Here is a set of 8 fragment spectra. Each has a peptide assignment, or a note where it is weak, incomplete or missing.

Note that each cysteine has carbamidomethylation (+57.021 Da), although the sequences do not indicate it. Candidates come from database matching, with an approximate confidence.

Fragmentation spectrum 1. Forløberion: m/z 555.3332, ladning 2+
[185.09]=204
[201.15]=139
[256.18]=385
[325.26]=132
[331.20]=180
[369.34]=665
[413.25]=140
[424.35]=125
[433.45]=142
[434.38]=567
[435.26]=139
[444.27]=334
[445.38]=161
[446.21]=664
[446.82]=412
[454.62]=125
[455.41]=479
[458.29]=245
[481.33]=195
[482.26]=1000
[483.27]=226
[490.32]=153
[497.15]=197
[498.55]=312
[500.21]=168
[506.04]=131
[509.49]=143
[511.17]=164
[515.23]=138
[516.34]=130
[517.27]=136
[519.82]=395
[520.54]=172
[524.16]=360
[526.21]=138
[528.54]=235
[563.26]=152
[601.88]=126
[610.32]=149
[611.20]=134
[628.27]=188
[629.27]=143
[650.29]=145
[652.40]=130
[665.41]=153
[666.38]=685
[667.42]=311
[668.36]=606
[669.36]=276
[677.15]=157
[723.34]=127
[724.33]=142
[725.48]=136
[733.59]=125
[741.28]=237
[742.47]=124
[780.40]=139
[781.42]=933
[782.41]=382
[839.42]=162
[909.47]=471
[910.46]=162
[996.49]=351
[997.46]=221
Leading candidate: ISQDLALIAR(+10.01)
Probability: 98%
Modifications: a heavy SILAC label on R10
Mass error: +3.5 ppm
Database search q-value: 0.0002
Measured neutral mass: 1108.652 Da
Ion assignments:
[185.09]=204 = y1
[201.15]=139 = b2
[256.18]=385 = y2
[325.26]=132 = ?
[331.20]=180 = ?
[369.34]=665 = y3
[413.25]=140 = ?
[424.35]=125 = ?
[433.45]=142 = ?
[434.38]=567 = ?
[435.26]=139 = ?
[444.27]=334 = b4
[445.38]=161 = ?
[446.21]=664 = ?
[446.82]=412 = ?
[454.62]=125 = ?
[455.41]=479 = y8++
[458.29]=245 = ?
[481.33]=195 = ?
[482.26]=1000 = y4
[483.27]=226 = y4 isotope
[490.32]=153 = ?
[497.15]=197 = ?
[498.55]=312 = ?
[500.21]=168 = ?
[506.04]=131 = ?
[509.49]=143 = ?
[511.17]=164 = ?
[515.23]=138 = ?
[516.34]=130 = ?
[517.27]=136 = ?
[519.82]=395 = ?
[520.54]=172 = ?
[524.16]=360 = ?
[526.21]=138 = ?
[528.54]=235 = ?
[563.26]=152 = ?
[601.88]=126 = ?
[610.32]=149 = b6-H2O
[611.20]=134 = ?
[628.27]=188 = b6
[629.27]=143 = ?
[650.29]=145 = ?
[652.40]=130 = ?
[665.41]=153 = ?
[666.38]=685 = y6
[667.42]=311 = y6 isotope
[668.36]=606 = ?
[669.36]=276 = ?
[677.15]=157 = ?
[723.34]=127 = b7-H2O
[724.33]=142 = b7-NH3
[725.48]=136 = ?
[733.59]=125 = ?
[741.28]=237 = b7
[742.47]=124 = b7 isotope
[780.40]=139 = ?
[781.42]=933 = y7
[782.41]=382 = y7 isotope
[839.42]=162 = ?
[909.47]=471 = y8
[910.46]=162 = y8 isotope
[996.49]=351 = y9
[997.46]=221 = y9 isotope

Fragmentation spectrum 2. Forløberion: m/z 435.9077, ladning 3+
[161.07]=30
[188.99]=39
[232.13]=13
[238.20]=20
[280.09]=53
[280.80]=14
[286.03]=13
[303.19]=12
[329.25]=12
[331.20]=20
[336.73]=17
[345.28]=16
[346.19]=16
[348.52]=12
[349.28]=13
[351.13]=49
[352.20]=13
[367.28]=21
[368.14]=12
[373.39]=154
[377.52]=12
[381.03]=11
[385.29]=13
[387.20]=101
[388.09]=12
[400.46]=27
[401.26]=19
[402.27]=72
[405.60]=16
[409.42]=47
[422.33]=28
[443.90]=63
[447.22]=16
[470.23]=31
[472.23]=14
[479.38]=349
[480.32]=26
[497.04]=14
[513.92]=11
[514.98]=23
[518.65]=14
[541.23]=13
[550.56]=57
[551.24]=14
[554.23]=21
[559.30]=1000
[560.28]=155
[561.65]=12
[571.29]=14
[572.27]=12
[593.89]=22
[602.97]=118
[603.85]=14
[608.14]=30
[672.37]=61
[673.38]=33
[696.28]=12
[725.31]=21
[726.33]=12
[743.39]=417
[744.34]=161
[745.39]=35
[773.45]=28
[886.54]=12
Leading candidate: TSCALTIHAIGR(+6.02)
Probability: 99%
Modifications: a heavy SILAC label on R12
Mass error: +3.5 ppm
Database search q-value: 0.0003
Protein: Proteasome adapter and scaffold protein ECM29 (ECPAS, Q5VYK3)
Measured neutral mass: 1304.701 Da
Ion assignments:
[161.07]=30 = a2
[188.99]=39 = b2
[232.13]=13 = ?
[238.20]=20 = ?
[280.09]=53 = y5++
[280.80]=14 = ?
[286.03]=13 = ?
[303.19]=12 = ?
[329.25]=12 = ?
[331.20]=20 = ?
[336.73]=17 = ?
[345.28]=16 = ?
[346.19]=16 = ?
[348.52]=12 = ?
[349.28]=13 = ?
[351.13]=49 = y3
[352.20]=13 = y3 isotope
[367.28]=21 = ?
[368.14]=12 = ?
[373.39]=154 = y10+++
[377.52]=12 = ?
[381.03]=11 = ?
[385.29]=13 = ?
[387.20]=101 = y7++
[388.09]=12 = ?
[400.46]=27 = ?
[401.26]=19 = ?
[402.27]=72 = ?
[405.60]=16 = ?
[409.42]=47 = ?
[422.33]=28 = y4
[443.90]=63 = y8++
[447.22]=16 = ?
[470.23]=31 = ?
[472.23]=14 = ?
[479.38]=349 = y9++
[480.32]=26 = ?
[497.04]=14 = ?
[513.92]=11 = ?
[514.98]=23 = ?
[518.65]=14 = ?
[541.23]=13 = ?
[550.56]=57 = ?
[551.24]=14 = ?
[554.23]=21 = b11-H2O++
[559.30]=1000 = y5
[560.28]=155 = y5 isotope
[561.65]=12 = ?
[571.29]=14 = ?
[572.27]=12 = ?
[593.89]=22 = y11-H2O++
[602.97]=118 = y11++
[603.85]=14 = ?
[608.14]=30 = ?
[672.37]=61 = y6
[673.38]=33 = y6 isotope
[696.28]=12 = ?
[725.31]=21 = ?
[726.33]=12 = ?
[743.39]=417 = ?
[744.34]=161 = ?
[745.39]=35 = ?
[773.45]=28 = y7
[886.54]=12 = ?

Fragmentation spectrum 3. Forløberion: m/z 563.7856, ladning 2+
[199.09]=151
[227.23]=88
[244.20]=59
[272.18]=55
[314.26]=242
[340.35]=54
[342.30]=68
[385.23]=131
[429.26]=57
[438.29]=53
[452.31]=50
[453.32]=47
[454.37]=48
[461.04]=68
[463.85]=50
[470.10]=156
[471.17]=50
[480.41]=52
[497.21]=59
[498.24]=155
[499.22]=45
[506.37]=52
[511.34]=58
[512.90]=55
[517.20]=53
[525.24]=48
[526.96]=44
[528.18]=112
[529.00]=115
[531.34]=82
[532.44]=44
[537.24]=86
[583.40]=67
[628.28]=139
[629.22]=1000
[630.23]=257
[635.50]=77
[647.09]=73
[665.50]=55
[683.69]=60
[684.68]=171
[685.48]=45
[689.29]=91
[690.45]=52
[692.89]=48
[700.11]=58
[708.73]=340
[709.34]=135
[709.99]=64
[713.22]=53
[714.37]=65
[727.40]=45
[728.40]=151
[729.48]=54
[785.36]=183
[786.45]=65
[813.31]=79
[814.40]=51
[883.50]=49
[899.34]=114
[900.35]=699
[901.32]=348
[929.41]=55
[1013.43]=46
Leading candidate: LLDGVAEDER(+10.01)
Probability: 99%
Modifications: a heavy SILAC label on R10
Mass error: +2.2 ppm
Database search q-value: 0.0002
Protein: Polycystin-2 (PKD2, Q13563)
Measured neutral mass: 1125.557 Da
Ion assignments:
[199.09]=151 = a2
[227.23]=88 = b2
[244.20]=59 = ?
[272.18]=55 = ?
[314.26]=242 = a3 or y2
[340.35]=54 = ?
[342.30]=68 = b3
[385.23]=131 = ?
[429.26]=57 = y3
[438.29]=53 = ?
[452.31]=50 = ?
[453.32]=47 = ?
[454.37]=48 = ?
[461.04]=68 = ?
[463.85]=50 = ?
[470.10]=156 = ?
[471.17]=50 = ?
[480.41]=52 = ?
[497.21]=59 = ?
[498.24]=155 = b5
[499.22]=45 = b5 isotope
[506.37]=52 = ?
[511.34]=58 = ?
[512.90]=55 = ?
[517.20]=53 = ?
[525.24]=48 = ?
[526.96]=44 = ?
[528.18]=112 = ?
[529.00]=115 = ?
[531.34]=82 = ?
[532.44]=44 = ?
[537.24]=86 = ?
[583.40]=67 = ?
[628.28]=139 = ?
[629.22]=1000 = y5
[630.23]=257 = y5 isotope
[635.50]=77 = ?
[647.09]=73 = ?
[665.50]=55 = ?
[683.69]=60 = ?
[684.68]=171 = ?
[685.48]=45 = ?
[689.29]=91 = ?
[690.45]=52 = ?
[692.89]=48 = ?
[700.11]=58 = ?
[708.73]=340 = ?
[709.34]=135 = ?
[709.99]=64 = ?
[713.22]=53 = ?
[714.37]=65 = ?
[727.40]=45 = ?
[728.40]=151 = y6
[729.48]=54 = y6 isotope
[785.36]=183 = y7
[786.45]=65 = y7 isotope
[813.31]=79 = b8
[814.40]=51 = b8 isotope
[883.50]=49 = ?
[899.34]=114 = ?
[900.35]=699 = y8
[901.32]=348 = y8 isotope
[929.41]=55 = ?
[1013.43]=46 = y9

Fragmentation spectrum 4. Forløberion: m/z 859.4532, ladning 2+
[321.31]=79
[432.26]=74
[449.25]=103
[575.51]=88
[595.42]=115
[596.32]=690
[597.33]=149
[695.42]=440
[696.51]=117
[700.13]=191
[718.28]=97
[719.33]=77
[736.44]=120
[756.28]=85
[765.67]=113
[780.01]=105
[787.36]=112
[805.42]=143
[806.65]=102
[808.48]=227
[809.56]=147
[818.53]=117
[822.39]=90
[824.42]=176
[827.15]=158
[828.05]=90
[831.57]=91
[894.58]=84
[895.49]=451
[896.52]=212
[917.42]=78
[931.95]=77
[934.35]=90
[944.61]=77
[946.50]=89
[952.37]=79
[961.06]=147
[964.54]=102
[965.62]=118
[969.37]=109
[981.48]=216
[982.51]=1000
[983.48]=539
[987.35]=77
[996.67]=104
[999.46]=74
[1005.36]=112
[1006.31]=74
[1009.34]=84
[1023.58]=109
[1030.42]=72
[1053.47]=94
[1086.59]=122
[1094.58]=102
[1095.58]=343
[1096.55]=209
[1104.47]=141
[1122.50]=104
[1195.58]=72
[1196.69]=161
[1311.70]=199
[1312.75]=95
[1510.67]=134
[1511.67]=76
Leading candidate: STAM(+15.99)DTLSSLVFQLGK(+4.03)
Probability: 99%
Modifications: oxidation on M4 and a SILAC label on K16
Mass error: +0.7 ppm
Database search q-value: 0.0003
Protein: Serine/threonine-protein kinase mTOR (MTOR, P42345)
Measured neutral mass: 1716.892 Da
Ion assignments:
[321.31]=79 = y3
[432.26]=74 = y4-NH3
[449.25]=103 = y4
[575.51]=88 = ?
[595.42]=115 = ?
[596.32]=690 = y5
[597.33]=149 = y5 isotope
[695.42]=440 = y6
[696.51]=117 = y6 isotope
[700.13]=191 = ?
[718.28]=97 = b7-H2O
[719.33]=77 = ?
[736.44]=120 = ?
[756.28]=85 = ?
[765.67]=113 = ?
[780.01]=105 = ?
[787.36]=112 = ?
[805.42]=143 = ?
[806.65]=102 = ?
[808.48]=227 = y7
[809.56]=147 = y7 isotope
[818.53]=117 = ?
[822.39]=90 = ?
[824.42]=176 = ?
[827.15]=158 = ?
[828.05]=90 = ?
[831.57]=91 = ?
[894.58]=84 = ?
[895.49]=451 = y8
[896.52]=212 = y8 isotope
[917.42]=78 = ?
[931.95]=77 = ?
[934.35]=90 = ?
[944.61]=77 = ?
[946.50]=89 = ?
[952.37]=79 = ?
[961.06]=147 = ?
[964.54]=102 = y9-H2O
[965.62]=118 = ?
[969.37]=109 = ?
[981.48]=216 = ?
[982.51]=1000 = y9
[983.48]=539 = y9 isotope
[987.35]=77 = ?
[996.67]=104 = ?
[999.46]=74 = ?
[1005.36]=112 = b10-H2O
[1006.31]=74 = b10-H2O isotope
[1009.34]=84 = ?
[1023.58]=109 = ?
[1030.42]=72 = ?
[1053.47]=94 = ?
[1086.59]=122 = ?
[1094.58]=102 = ?
[1095.58]=343 = y10
[1096.55]=209 = y10 isotope
[1104.47]=141 = b11-H2O
[1122.50]=104 = b11
[1195.58]=72 = ?
[1196.69]=161 = y11
[1311.70]=199 = y12
[1312.75]=95 = y12 isotope
[1510.67]=134 = b14
[1511.67]=76 = ?

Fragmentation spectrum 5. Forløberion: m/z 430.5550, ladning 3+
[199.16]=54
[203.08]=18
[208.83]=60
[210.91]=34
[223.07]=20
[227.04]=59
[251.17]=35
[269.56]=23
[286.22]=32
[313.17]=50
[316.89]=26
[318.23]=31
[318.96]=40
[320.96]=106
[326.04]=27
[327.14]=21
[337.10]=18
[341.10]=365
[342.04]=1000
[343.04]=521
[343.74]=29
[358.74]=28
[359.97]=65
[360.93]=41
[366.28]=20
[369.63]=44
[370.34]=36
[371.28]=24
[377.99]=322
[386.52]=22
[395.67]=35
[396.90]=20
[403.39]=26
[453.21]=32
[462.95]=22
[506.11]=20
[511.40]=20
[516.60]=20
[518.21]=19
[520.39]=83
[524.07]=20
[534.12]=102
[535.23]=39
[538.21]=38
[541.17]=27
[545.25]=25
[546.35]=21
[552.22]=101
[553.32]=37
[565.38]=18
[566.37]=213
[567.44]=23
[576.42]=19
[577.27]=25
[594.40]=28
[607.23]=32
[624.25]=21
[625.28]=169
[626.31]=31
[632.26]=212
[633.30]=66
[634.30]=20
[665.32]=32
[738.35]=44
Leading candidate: HLDSVLSDHTR(+10.01)
Probability: 99%
Modifications: a heavy SILAC label on R11
Mass error: +2.5 ppm
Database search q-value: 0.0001
Protein: WASH complex subunit 4 (WASHC4, Q2M389)
Measured neutral mass: 1288.643 Da
Ion assignments:
[199.16]=54 = ?
[203.08]=18 = ?
[208.83]=60 = ?
[210.91]=34 = ?
[223.07]=20 = ?
[227.04]=59 = ?
[251.17]=35 = b2
[269.56]=23 = ?
[286.22]=32 = y2
[313.17]=50 = ?
[316.89]=26 = ?
[318.23]=31 = ?
[318.96]=40 = ?
[320.96]=106 = ?
[326.04]=27 = ?
[327.14]=21 = ?
[337.10]=18 = ?
[341.10]=365 = ?
[342.04]=1000 = ?
[343.04]=521 = ?
[343.74]=29 = ?
[358.74]=28 = ?
[359.97]=65 = ?
[360.93]=41 = ?
[366.28]=20 = b3
[369.63]=44 = ?
[370.34]=36 = ?
[371.28]=24 = ?
[377.99]=322 = ?
[386.52]=22 = ?
[395.67]=35 = ?
[396.90]=20 = ?
[403.39]=26 = ?
[453.21]=32 = b4
[462.95]=22 = ?
[506.11]=20 = ?
[511.40]=20 = ?
[516.60]=20 = ?
[518.21]=19 = ?
[520.39]=83 = y9++
[524.07]=20 = ?
[534.12]=102 = b5-H2O
[535.23]=39 = b5-H2O isotope
[538.21]=38 = y4
[541.17]=27 = ?
[545.25]=25 = ?
[546.35]=21 = ?
[552.22]=101 = b5
[553.32]=37 = ?
[565.38]=18 = ?
[566.37]=213 = ?
[567.44]=23 = ?
[576.42]=19 = ?
[577.27]=25 = ?
[594.40]=28 = ?
[607.23]=32 = ?
[624.25]=21 = ?
[625.28]=169 = y5
[626.31]=31 = y5 isotope
[632.26]=212 = ?
[633.30]=66 = ?
[634.30]=20 = ?
[665.32]=32 = b6
[738.35]=44 = y6

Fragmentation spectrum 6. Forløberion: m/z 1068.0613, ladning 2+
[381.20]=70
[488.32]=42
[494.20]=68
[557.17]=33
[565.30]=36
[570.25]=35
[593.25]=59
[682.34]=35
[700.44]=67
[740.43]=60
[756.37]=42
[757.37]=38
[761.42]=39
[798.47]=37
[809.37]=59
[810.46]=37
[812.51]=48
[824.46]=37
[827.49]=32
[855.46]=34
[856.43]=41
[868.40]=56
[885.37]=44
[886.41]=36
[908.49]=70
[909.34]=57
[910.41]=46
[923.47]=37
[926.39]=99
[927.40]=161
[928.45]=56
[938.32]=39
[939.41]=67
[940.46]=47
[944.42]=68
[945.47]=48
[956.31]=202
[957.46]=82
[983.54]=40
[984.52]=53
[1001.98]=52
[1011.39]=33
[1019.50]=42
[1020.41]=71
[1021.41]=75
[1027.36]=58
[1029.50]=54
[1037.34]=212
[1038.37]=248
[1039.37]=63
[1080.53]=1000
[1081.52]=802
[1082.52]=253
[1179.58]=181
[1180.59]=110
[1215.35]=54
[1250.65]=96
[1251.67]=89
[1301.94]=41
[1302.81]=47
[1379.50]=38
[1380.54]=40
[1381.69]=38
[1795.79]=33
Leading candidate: DQLEAAQEAVPPADIVFSVK(+8.01)
Probability: 90%
Modifications: a heavy SILAC label on K20
Mass error: +2.0 ppm
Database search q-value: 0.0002
Protein: Chondroitin sulfate proteoglycan 4 (CSPG4, Q6UVK1)
Measured neutral mass: 2134.108 Da
Ion assignments:
[381.20]=70 = ?
[488.32]=42 = y4
[494.20]=68 = ?
[557.17]=33 = b5
[565.30]=36 = ?
[570.25]=35 = y5-NH3
[593.25]=59 = ?
[682.34]=35 = y6-H2O
[700.44]=67 = y6
[740.43]=60 = ?
[756.37]=42 = b7
[757.37]=38 = ?
[761.42]=39 = ?
[798.47]=37 = y7-NH3
[809.37]=59 = ?
[810.46]=37 = ?
[812.51]=48 = ?
[824.46]=37 = ?
[827.49]=32 = ?
[855.46]=34 = ?
[856.43]=41 = ?
[868.40]=56 = ?
[885.37]=44 = b8
[886.41]=36 = y8
[908.49]=70 = ?
[909.34]=57 = ?
[910.41]=46 = ?
[923.47]=37 = ?
[926.39]=99 = ?
[927.40]=161 = ?
[928.45]=56 = ?
[938.32]=39 = b9-H2O
[939.41]=67 = b9-NH3
[940.46]=47 = b9-NH3 isotope
[944.42]=68 = ?
[945.47]=48 = ?
[956.31]=202 = b9
[957.46]=82 = b9 isotope
[983.54]=40 = y9
[984.52]=53 = ?
[1001.98]=52 = ?
[1011.39]=33 = ?
[1019.50]=42 = ?
[1020.41]=71 = ?
[1021.41]=75 = ?
[1027.36]=58 = ?
[1029.50]=54 = ?
[1037.34]=212 = b10-H2O
[1038.37]=248 = b10-NH3
[1039.37]=63 = b10-NH3 isotope
[1080.53]=1000 = y10
[1081.52]=802 = y10 isotope
[1082.52]=253 = ?
[1179.58]=181 = y11
[1180.59]=110 = y11 isotope
[1215.35]=54 = ?
[1250.65]=96 = y12
[1251.67]=89 = y12 isotope
[1301.94]=41 = ?
[1302.81]=47 = ?
[1379.50]=38 = ?
[1380.54]=40 = ?
[1381.69]=38 = ?
[1795.79]=33 = ?

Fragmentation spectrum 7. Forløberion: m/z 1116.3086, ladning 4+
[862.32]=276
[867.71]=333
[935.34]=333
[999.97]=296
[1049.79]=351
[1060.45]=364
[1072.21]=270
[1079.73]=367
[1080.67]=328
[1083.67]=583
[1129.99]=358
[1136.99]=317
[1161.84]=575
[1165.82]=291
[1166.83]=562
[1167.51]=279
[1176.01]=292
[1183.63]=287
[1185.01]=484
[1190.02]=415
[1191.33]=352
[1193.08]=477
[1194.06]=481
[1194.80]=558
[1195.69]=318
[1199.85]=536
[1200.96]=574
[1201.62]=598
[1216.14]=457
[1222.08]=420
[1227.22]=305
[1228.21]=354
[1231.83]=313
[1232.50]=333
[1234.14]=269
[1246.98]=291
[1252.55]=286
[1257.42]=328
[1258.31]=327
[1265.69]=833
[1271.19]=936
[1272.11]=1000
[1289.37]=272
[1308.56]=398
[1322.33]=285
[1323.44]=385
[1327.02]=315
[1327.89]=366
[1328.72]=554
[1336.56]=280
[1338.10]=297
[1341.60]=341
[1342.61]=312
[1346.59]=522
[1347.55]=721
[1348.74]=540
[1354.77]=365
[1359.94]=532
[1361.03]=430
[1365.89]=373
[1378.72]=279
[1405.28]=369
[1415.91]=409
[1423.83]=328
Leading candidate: unassigned
Measured neutral mass: 4461.205 Da

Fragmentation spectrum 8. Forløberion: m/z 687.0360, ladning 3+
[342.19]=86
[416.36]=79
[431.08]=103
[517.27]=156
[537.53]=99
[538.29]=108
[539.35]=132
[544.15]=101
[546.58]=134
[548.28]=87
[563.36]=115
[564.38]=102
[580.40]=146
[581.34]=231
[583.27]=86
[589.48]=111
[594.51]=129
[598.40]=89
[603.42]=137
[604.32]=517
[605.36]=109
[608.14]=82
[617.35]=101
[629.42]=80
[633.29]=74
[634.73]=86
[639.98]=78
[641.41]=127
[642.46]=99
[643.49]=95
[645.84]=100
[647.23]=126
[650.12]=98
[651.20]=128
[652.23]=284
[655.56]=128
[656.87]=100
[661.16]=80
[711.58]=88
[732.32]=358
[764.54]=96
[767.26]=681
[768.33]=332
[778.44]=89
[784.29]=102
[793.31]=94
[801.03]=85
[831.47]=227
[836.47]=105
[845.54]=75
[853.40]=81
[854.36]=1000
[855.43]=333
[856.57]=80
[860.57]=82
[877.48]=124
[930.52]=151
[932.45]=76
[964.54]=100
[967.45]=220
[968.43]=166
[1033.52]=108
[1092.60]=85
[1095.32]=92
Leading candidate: LK(+8.01)EALNSLSQLSYSTSSSK(+8.01)
Probability: 99%
Modifications: a heavy SILAC label on K2 and a heavy SILAC label on K19
Mass error: +2.2 ppm
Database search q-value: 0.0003
Protein: Ankycorbin (RAI14, Q9P0K7)
Measured neutral mass: 2058.086 Da
Ion assignments:
[342.19]=86 = ?
[416.36]=79 = y4
[431.08]=103 = ?
[517.27]=156 = y5
[537.53]=99 = ?
[538.29]=108 = ?
[539.35]=132 = ?
[544.15]=101 = ?
[546.58]=134 = ?
[548.28]=87 = y10++
[563.36]=115 = b5
[564.38]=102 = ?
[580.40]=146 = ?
[581.34]=231 = ?
[583.27]=86 = ?
[589.48]=111 = ?
[594.51]=129 = b11-H2O++
[598.40]=89 = ?
[603.42]=137 = b11++
[604.32]=517 = y6
[605.36]=109 = y6 isotope
[608.14]=82 = ?
[617.35]=101 = ?
[629.42]=80 = ?
[633.29]=74 = ?
[634.73]=86 = ?
[639.98]=78 = ?
[641.41]=127 = ?
[642.46]=99 = ?
[643.49]=95 = ?
[645.84]=100 = ?
[647.23]=126 = ?
[650.12]=98 = ?
[651.20]=128 = ?
[652.23]=284 = ?
[655.56]=128 = ?
[656.87]=100 = ?
[661.16]=80 = ?
[711.58]=88 = ?
[732.32]=358 = ?
[764.54]=96 = ?
[767.26]=681 = y7
[768.33]=332 = y7 isotope
[778.44]=89 = ?
[784.29]=102 = ?
[793.31]=94 = ?
[801.03]=85 = ?
[831.47]=227 = ?
[836.47]=105 = ?
[845.54]=75 = ?
[853.40]=81 = ?
[854.36]=1000 = y8
[855.43]=333 = y8 isotope
[856.57]=80 = ?
[860.57]=82 = ?
[877.48]=124 = b8
[930.52]=151 = ?
[932.45]=76 = ?
[964.54]=100 = b9
[967.45]=220 = y9
[968.43]=166 = y9 isotope
[1033.52]=108 = ?
[1092.60]=85 = b10
[1095.32]=92 = ?

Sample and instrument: The sample comes from Homo sapiens. The study identifies interaction partners of the retromer-associated sorting nexin SNX3 in human cells to understand how SNX3-retromer sorts the Wnt chaperone Wntless. GFP, GFP-SNX3 and GFP-SNX12 expressing RPE-1 cells were SILAC-labelled, immunoisolated with GFP traps, pooled and analysed together in one multiplexed LC-MS/MS dataset. SILAC-labelled (light/medium/heavy) RPE-1 cells lysed in NP40 buffer; GFP nanotrap immunoisolation; pooled beads eluted in LDS buffer; SDS-PAGE separation; LC-MS/MS on LTQ Orbitrap Velos. The sample: strain: RPE-1; material: cell lysate; extract: GFP nanotrap immunoprecipitation; silac channels: GFP (light), GFP-SNX3 (medium), GFP-SNX12 (heavy). Proteins were digested with trypsin. Instrument used: LTQ Orbitrap Velos. Fragmentation used: CID. The fragment scans are low resolution (about ±0.5 m/z).